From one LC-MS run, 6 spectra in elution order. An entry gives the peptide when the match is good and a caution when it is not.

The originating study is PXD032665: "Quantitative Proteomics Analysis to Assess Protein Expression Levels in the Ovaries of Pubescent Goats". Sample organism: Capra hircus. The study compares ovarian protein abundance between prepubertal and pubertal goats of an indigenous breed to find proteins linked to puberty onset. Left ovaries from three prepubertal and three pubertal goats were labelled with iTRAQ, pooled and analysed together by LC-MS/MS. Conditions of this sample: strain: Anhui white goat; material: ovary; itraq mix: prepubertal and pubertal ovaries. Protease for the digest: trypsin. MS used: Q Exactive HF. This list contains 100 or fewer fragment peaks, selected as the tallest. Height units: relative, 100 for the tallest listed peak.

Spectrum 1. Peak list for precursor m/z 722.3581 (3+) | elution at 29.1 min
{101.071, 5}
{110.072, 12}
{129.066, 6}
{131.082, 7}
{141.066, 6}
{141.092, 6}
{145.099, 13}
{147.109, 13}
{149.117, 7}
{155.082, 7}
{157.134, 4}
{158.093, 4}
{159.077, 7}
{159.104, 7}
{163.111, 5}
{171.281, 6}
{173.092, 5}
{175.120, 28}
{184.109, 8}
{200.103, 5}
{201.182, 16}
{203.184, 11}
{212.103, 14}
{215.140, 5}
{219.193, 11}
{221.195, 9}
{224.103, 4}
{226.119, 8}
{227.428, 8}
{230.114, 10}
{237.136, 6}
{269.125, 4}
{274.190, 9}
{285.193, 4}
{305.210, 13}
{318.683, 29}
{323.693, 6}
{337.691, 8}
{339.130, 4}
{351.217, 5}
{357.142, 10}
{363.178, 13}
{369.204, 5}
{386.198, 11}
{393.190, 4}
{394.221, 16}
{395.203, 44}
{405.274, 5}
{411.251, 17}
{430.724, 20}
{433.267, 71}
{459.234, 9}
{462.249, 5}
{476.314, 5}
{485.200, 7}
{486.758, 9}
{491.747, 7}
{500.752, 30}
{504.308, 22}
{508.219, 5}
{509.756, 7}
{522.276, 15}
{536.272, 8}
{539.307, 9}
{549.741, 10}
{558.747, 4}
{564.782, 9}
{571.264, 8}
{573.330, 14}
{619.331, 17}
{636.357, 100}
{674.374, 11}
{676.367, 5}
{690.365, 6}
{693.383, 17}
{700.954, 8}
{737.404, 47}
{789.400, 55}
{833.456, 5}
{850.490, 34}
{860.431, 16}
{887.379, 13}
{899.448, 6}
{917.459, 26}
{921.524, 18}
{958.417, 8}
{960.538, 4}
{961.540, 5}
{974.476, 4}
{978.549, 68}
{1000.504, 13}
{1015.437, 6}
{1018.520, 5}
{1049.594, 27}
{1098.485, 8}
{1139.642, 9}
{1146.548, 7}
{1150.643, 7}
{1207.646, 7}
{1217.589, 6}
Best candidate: [iTRAQ8plex]-QAS[Phospho]TDAGTAGALTPQHVR
Assignment confidence: high
Modified residues: an iTRAQ 8-plex tag on the N-terminus and phosphorylation on S3
Molecular formula: C80[13C]7H146N28[15N]O33P
Monoisotopic mass: 2164.0581 Da
Source protein: Transcriptional coactivator YAP1 (YAP1, A0A452EYJ3)
Position in protein: 106-123
Neutral mass: 2164.052 Da
Fragment matches: y(5) 636.357 | b(1) 433.267 | y(9) 978.549 | b(5)-H3PO4 789.400 | y(6) 737.404 | y(7) 850.490 | y(5)²⁺ 318.683 | y(1) 175.120 | y(10) 1049.594 | b(7)-H3PO4 917.459 | b(2) 504.308 | y(8) 921.524 | y(5)-NH3 619.331 | y(3) 411.251 | y(3)-NH3 394.221 | b(6)-H3PO4 860.431 | y(4)-NH3 522.276 | internal AGT-H2O 212.103 | b(3)-H3PO4 573.330 | b(5) 887.379 | cleaved tag 305.210 | internal PQH 363.178 | imm H 110.072 | b(4)-H3PO4 674.374 | internal AGT 230.114 | y(4) 539.307 | y(2) 274.190 | b(6) 958.417 | internal PQ 226.119 | b(8)-H2O 1098.485 | internal GT 159.077 | y(11) 1150.643 | internal TA-H2O 155.082 | y(12) 1207.646 | internal GT-CO 131.082 | internal HV 237.136 | internal GT-H2O 141.066 | b(7) 1015.437 | b(11)-H3PO4 1217.589 | internal AG 129.066 | internal PQHV 462.249 | internal LT 215.140 | internal AGA 200.103 | a(1) 405.274 | y(9)-H2O iso1 961.540 | imm Q 101.071 | internal TA 173.092 | y(6)²⁺ 369.204 | y(7)-NH3 833.456 | a(2) 476.314 | b(8)-H3PO4 1018.520 | y(1)-NH3 158.093 | y(9)-H2O 960.538

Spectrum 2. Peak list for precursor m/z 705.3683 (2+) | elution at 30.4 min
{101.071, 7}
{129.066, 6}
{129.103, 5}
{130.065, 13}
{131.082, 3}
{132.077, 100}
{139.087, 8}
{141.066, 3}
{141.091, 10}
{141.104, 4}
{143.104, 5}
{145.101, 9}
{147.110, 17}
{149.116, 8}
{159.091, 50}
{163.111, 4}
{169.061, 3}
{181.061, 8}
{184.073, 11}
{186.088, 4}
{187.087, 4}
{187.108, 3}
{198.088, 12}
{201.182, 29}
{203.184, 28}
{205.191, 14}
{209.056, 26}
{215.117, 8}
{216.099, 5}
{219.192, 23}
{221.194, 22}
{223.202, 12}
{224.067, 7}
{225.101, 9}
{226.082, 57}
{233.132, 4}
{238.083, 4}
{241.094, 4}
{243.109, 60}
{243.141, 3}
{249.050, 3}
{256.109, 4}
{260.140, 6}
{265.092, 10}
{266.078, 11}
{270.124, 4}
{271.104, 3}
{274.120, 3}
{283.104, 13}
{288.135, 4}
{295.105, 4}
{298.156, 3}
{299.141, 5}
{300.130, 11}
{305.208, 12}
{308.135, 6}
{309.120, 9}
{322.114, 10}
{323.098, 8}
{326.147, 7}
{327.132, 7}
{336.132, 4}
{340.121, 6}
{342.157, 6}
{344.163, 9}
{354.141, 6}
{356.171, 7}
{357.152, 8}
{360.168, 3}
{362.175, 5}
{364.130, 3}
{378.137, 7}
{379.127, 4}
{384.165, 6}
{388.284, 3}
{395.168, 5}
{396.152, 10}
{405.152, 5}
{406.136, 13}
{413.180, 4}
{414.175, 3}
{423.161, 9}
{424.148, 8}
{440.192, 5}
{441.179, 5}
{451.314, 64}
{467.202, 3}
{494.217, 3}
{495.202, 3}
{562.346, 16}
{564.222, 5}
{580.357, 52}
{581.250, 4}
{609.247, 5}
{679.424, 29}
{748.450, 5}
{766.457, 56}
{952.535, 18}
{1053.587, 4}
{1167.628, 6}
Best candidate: NQGGTWSVEK[iTRAQ8plex]
Assignment confidence: high
Modified residues: an iTRAQ 8-plex tag on K10
Molecular formula: C54[13C]7H96N17[15N]O20
Monoisotopic mass: 1408.7253 Da
Neutral mass: 1408.722 Da
Fragment matches: y(1) 451.314 | b(2) 243.109 | b(2)-NH3 226.082 | y(4) 766.457 | y(2) 580.357 | imm W 159.091 | y(3) 679.424 | y(5) 952.535 | y(2)-H2O 562.346 | b(3)-NH3 283.104 | internal GGT-H2O 198.088 | b(3) 300.130 | b(2)-H2O 225.101 | b(4) 357.152 | a(2) 215.117 | imm Q 101.071 | b(4)-NH3 340.121 | y(8) 1167.628 | internal TW-CO 260.140 | b(5)-NH3 441.179 | b(5)-H2O 440.192 | y(4)-H2O 748.450 | internal GGT 216.099 | internal TW 288.135 | internal QG 186.088 | internal TW-H2O 270.124 | y(6) 1053.587 | internal SV 187.108

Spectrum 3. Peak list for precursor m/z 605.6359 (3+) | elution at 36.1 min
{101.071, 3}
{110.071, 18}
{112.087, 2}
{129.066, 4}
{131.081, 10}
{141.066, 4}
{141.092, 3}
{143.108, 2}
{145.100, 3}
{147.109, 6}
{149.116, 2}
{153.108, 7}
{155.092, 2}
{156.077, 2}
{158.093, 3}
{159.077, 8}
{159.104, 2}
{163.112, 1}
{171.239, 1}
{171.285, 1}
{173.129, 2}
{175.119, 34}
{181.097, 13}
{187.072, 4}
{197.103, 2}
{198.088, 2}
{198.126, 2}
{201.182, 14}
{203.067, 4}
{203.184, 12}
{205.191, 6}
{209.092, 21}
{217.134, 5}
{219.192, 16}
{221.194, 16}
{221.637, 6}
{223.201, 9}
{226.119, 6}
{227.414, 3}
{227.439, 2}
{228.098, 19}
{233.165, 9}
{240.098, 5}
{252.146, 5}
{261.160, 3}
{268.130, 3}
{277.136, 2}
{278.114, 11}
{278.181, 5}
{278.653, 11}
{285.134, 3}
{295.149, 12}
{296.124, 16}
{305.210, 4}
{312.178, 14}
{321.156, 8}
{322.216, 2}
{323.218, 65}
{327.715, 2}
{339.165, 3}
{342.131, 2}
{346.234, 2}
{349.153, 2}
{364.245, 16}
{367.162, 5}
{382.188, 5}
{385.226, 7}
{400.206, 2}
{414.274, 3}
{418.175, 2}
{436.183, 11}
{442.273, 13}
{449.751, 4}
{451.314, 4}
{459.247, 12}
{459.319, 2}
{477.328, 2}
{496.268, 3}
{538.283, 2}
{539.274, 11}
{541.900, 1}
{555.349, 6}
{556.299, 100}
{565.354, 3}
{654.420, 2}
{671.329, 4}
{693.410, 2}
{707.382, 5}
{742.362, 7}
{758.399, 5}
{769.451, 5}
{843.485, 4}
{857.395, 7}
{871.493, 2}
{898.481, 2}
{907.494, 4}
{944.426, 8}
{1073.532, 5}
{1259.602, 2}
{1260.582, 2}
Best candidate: [iTRAQ8plex]-Q[Ammonia-loss]PSASLSDADPFHR
Assignment confidence: medium
Neutral mass: 1813.886 Da
Fragment matches: y(4) 556.299 | y(1) 175.119 | imm H 110.071 | y(2) 312.178 | y(2)-NH3 295.149 | y(3) 459.247 | y(4)²⁺ 278.653 | y(4)-NH3 539.274 | y(8) 944.426 | y(6) 742.362 | y(7) 857.395 | b(5) 758.399 | internal PFH 382.188 | b(8) 1073.532 | a(6) 843.485 | y(5) 671.329 | y(1)-NH3 158.093 | b(2)-NH3 496.268 | b(6) 871.493 | imm R-NH3 112.087 | b(10) 1259.602

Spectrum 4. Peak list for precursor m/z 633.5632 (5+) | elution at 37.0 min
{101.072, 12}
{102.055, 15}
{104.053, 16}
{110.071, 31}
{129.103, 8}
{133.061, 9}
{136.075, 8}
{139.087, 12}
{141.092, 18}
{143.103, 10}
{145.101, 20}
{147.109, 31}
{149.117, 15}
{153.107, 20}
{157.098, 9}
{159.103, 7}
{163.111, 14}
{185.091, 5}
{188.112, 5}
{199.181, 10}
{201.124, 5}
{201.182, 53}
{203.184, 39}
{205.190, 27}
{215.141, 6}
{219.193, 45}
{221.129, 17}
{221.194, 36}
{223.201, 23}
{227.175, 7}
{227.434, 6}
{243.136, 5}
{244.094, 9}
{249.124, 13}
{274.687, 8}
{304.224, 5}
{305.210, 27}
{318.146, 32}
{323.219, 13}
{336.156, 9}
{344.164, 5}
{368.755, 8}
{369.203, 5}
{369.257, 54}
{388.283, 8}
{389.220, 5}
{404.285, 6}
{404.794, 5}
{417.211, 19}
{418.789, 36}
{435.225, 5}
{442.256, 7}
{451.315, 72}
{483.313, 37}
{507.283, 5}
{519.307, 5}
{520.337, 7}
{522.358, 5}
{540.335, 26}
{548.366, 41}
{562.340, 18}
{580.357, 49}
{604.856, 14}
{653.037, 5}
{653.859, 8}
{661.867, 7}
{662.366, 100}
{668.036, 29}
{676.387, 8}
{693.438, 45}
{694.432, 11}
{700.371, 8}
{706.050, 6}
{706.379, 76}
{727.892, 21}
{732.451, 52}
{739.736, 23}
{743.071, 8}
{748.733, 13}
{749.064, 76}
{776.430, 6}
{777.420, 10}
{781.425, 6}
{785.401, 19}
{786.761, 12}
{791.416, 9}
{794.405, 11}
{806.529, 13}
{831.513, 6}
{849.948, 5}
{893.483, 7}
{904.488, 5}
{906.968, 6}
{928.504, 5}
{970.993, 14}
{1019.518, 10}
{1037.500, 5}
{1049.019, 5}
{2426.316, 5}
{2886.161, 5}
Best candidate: [iTRAQ8plex]-K[iTRAQ8plex]VENEDMN[Deamidated]K[iTRAQ8plex]DQILLEK[iTRAQ8plex]
Assignment confidence: fairly high
Modified residues: an iTRAQ 8-plex tag on the N-terminus, an iTRAQ 8-plex tag on K1, deamidation on N8, an iTRAQ 8-plex tag on K9 and an iTRAQ 8-plex tag on K16
Molecular formula: C110[13C]28H235N33[15N]4O43S
Monoisotopic mass: 3162.7881 Da
Neutral mass: 3162.780 Da
Fragment matches: b(6)²⁺ 662.366 | b(10)³⁺ 706.379 | b(11)³⁺ 749.064 | y(1) 451.315 | b(1)²⁺ 369.257 | y(2) 580.357 | y(3) 693.438 | b(3)²⁺ 483.313 | b(2)²⁺ 418.789 | b(9)³⁺ 668.036 | cleaved tag 305.210 | b(4)²⁺ 540.335 | b(7)²⁺ 727.892 | b(8)²⁺ 785.401 | y(2)-H2O 562.340 | imm M 104.053 | imm E 102.055 | b(5)²⁺ 604.856 | y(4) 806.529 | b(12)³⁺ 786.761 | imm Q 101.072 | internal IL-CO 199.181 | internal EN 244.094 | internal N[Deamidated]K[iTRAQ8plex]DQ 791.416 | internal K[iTRAQ8plex]DQ 676.387 | b(6)-NH3²⁺ 653.859 | internal IL 227.175

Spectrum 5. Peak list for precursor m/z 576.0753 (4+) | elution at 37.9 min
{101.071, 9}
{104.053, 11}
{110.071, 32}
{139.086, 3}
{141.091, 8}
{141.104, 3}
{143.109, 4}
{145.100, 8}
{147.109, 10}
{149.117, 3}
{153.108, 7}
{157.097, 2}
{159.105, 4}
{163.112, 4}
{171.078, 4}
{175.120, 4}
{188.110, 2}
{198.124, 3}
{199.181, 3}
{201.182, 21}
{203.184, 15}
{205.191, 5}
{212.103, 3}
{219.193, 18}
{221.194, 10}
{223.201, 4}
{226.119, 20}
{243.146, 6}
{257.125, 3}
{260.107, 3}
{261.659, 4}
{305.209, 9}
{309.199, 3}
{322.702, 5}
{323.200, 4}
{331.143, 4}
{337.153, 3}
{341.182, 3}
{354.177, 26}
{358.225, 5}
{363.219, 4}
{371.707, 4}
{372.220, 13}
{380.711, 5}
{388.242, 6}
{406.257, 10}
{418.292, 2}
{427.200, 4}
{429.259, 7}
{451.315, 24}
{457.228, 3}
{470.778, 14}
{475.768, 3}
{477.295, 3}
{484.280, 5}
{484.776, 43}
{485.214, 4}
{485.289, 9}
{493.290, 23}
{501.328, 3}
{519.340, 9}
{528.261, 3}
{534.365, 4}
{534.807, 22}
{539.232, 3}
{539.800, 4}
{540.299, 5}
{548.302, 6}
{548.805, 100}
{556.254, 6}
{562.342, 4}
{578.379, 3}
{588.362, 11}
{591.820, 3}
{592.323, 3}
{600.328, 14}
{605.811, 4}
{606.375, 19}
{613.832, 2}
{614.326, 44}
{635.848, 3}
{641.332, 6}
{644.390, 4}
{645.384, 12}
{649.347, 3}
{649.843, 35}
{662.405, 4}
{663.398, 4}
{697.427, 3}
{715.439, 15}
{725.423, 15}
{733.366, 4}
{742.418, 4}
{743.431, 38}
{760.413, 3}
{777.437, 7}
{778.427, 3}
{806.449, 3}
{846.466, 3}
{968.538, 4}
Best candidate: [iTRAQ8plex]-TLSHPQQMALLDQT[Dehydrated]K[iTRAQ8plex]
Assignment confidence: fairly high
Modified residues: an iTRAQ 8-plex tag on the N-terminus, dehydration on T14 and an iTRAQ 8-plex tag on K15
Molecular formula: C87[13C]14H169N27[15N]2O29S
Monoisotopic mass: 2300.2772 Da
Neutral mass: 2300.272 Da
Fragment matches: b(7)²⁺ 548.805 | b(8)²⁺ 614.326 | b(6)²⁺ 484.776 | b(4) 743.431 | b(9)²⁺ 649.843 | imm H 110.071 | internal PQQ 354.177 | y(1) 451.315 | internal PQ 226.119 | b(3) 606.375 | b(4)-H2O 725.423 | a(4) 715.439 | b(4)²⁺ 372.220 | y(3)-NH3 645.384 | imm M 104.053 | b(3)-H2O 588.362 | b(1) 406.257 | cleaved tag 305.209 | b(2) 519.340 | imm Q 101.071 | y(4) 777.437 | b(9)-NH3²⁺ 641.332 | internal PQQMA 556.254 | b(7)-NH3²⁺ 540.299 | y(3)-H2O²⁺ 322.702 | y(4)-NH3²⁺ 380.711 | b(4)-H2O²⁺ 363.219 | b(8)-NH3²⁺ 605.811 | internal QMA 331.143 | b(7)-H2O²⁺ 539.800 | internal PQQM 485.214 | y(3)-H2O 644.390 | b(6) 968.538 | y(3)-NH3²⁺ 323.200 | y(3) 662.405 | internal PQ-CO 198.124 | a(3) 578.379 | b(6)-H2O²⁺ 475.768 | b(2)-H2O 501.328 | y(4)-NH3 760.413 | internal QM 260.107 | internal QQ 257.125 | internal QT[Dehydrated] 212.103

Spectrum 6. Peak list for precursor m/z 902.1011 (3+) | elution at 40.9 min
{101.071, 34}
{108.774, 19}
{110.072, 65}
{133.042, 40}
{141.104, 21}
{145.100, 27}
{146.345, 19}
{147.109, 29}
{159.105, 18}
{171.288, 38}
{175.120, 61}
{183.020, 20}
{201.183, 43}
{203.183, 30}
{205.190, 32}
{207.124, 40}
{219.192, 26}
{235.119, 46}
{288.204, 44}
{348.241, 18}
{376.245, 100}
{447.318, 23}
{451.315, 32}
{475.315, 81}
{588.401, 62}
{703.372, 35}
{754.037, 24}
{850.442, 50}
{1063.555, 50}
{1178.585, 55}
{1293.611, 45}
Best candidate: [iTRAQ8plex]-AVLQEN[Deamidated]GC[Carbamidomethyl]PHDDNVFSQAELR
Assignment confidence: medium
Not ruled out: [iTRAQ8plex]-AVLQENGC[Carbamidomethyl]PHDDNVFSQAELR selected as M+1 (very low)
A deamidated peptide is hard to tell from a heavier isotope of the unmodified one.
Source protein: Leucine-rich PPR motif-containing protein, mitochondrial (LRPPRC, A0A452FEX5)
Position in protein: 494-514
Neutral mass: 2703.281 Da
Fragment matches under the best match: b(1) 376.245 | b(2) 475.315 | imm H 110.072 | b(3) 588.401 | y(1) 175.120 | y(10) 1178.585 | y(7) 850.442 | y(9) 1063.555 | internal PH 235.119 | y(11) 1293.611 | y(2) 288.204 | imm C(cam) 133.042 | internal PH-CO 207.124 | y(6) 703.372 | imm Q 101.071 | a(2) 447.318